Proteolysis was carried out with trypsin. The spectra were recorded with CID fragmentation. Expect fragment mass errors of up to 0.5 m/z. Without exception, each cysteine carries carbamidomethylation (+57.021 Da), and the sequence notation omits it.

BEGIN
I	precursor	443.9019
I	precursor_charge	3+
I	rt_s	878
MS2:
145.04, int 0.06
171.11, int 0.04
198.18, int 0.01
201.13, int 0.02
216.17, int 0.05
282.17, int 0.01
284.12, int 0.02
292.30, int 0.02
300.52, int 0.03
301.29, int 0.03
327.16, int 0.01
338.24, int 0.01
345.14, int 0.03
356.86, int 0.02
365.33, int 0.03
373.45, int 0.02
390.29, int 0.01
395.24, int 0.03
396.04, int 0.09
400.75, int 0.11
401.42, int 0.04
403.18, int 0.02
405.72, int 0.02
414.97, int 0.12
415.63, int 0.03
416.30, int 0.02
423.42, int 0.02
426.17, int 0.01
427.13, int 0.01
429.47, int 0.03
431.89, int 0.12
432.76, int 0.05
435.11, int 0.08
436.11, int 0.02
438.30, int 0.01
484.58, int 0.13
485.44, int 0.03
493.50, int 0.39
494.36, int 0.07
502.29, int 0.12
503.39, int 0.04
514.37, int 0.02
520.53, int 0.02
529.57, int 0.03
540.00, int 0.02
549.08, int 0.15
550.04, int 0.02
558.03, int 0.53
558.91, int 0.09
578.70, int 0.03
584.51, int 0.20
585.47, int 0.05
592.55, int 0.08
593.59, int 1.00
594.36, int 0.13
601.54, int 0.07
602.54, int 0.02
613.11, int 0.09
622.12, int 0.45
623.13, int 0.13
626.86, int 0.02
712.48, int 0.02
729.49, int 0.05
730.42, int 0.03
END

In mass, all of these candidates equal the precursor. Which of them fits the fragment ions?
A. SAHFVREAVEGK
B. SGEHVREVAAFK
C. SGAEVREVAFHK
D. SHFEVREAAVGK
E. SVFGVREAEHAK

The peptide is SGAEVREVAFHK (C). b and y ions that find a matching peak: 5 for A, 6 for B, 16 for C, 7 for D and 4 for E.

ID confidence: 0.99
Peak identities: y4 (502.29), y5 (601.54), y8^2 (493.50), y9^2 (558.03), y10^2 (593.59), y10^3 (396.04), y11^2 (622.12), b2 (145.04), b3 (216.17), b4 (345.14), b7 (729.49), b7^2 (365.33), b8^2 (414.97), b11^2 (592.55), y9-H2O^2 (549.08), y11-H2O^2 (613.11), y10-H2O^2 or y5-NH3 (584.51), y4 isotope (503.39), y5 isotope (602.54)